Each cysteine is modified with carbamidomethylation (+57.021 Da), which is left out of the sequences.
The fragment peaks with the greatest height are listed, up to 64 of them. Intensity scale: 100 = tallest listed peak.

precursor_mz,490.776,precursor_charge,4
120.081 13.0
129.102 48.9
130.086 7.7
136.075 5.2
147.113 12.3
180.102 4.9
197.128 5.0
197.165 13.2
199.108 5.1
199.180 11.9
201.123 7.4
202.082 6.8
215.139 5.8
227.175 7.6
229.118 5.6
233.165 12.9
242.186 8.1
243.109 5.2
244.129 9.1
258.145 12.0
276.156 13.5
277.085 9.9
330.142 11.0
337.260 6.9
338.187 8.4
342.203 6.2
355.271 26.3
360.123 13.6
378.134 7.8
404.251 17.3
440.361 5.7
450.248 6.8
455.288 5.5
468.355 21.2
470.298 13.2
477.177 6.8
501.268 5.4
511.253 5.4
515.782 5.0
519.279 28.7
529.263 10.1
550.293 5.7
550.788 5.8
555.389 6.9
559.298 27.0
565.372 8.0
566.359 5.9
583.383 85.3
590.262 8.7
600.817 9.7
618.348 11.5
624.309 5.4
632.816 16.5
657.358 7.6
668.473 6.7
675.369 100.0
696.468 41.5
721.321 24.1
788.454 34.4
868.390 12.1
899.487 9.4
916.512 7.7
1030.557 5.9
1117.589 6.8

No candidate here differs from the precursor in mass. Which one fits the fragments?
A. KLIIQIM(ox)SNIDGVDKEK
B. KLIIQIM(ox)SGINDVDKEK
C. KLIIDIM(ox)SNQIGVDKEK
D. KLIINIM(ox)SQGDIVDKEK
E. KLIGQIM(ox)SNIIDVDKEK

C, i.e. KLIIDIM(ox)SNQIGVDKEK. Matched b and y ions: 11 for A, 9 for B, 19 for C, 9 for D and 9 for E.

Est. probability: 0.99
Ion assignments: 129.102 y1-H2O; 130.086 y1-NH3; 147.113 y1; 199.180 LI-CO internal; 201.123 ID-CO internal; 202.082 SN internal; 227.175 LI internal; 229.118 ID internal; 242.186 b2; 243.109 NQ internal; 244.129 DK internal; 258.145 y2-H2O; 276.156 y2; 330.142 SNQ internal; 337.260 b3-H2O; 338.187 y6++; 342.203 IID internal; 355.271 b3; 404.251 y3; 440.361 a4; 450.248 y8-NH3++; 455.288 LIID internal; 468.355 b4; 477.177 M(ox)SNQ internal; 501.268 y4-H2O; 515.782 y9++; 519.279 y4; 550.293 y10-H2O++; 550.788 y10-NH3++; 555.389 a5; 559.298 y10++; 565.372 b5-H2O; 566.359 b5-NH3; 583.383 b5; 600.817 y11-CH4SO++; 618.348 y5; 632.816 y11++; 657.358 y6-H2O; 668.473 a6; 675.369 y6; 696.468 b6; 788.454 y7; 899.487 y8-NH3; 916.512 y8; 1030.557 y9; 1117.589 y10